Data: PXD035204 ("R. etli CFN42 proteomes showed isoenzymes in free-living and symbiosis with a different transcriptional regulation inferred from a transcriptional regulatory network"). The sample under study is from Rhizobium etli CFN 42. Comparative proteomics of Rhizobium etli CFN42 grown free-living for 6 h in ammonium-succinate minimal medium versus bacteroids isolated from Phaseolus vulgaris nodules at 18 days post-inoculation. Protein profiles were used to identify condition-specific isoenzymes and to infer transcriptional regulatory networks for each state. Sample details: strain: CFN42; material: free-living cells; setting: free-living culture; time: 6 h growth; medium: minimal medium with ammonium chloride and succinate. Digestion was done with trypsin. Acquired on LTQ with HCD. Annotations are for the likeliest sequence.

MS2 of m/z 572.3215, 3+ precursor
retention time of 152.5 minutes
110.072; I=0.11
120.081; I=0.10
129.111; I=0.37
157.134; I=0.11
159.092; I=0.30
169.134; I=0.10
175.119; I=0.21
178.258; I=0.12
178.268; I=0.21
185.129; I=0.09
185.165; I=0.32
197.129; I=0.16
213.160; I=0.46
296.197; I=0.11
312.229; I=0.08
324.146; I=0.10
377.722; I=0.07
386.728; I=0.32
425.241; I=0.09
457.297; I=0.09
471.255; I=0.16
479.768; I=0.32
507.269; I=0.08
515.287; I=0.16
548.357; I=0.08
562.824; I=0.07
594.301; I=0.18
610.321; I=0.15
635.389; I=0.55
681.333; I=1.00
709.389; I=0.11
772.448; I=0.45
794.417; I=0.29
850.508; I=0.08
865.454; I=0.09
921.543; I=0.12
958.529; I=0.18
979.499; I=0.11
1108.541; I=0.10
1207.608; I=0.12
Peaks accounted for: 120.081 (Imm-F), 157.134 (internal AI-CO), 169.134 (internal VP-CO), 175.119 (y1), 185.129 (internal AI), 185.165 (a2), 197.129 (internal VP), 213.160 (b2), 296.197 (internal VPV), 312.229 (b3), 425.241 (internal PVVE), 507.269 (y4), 594.301 (y5), 610.321 (internal PVVENA), 681.333 (y6), 794.417 (y7), 850.508 (b8), 865.454 (y8), 921.543 (b9), 979.499 (y9), 1108.541 (y10), 1207.608 (y11)
Putative IDs:
1. VIVPVVENAISSNAFR (confidence 0.99)
Mods: none
Chemical formula: C77H127N21O23
Explained intensity: 52%
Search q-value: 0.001
Order not shown by the fragments: V1-I2, P4-V5, N13-F15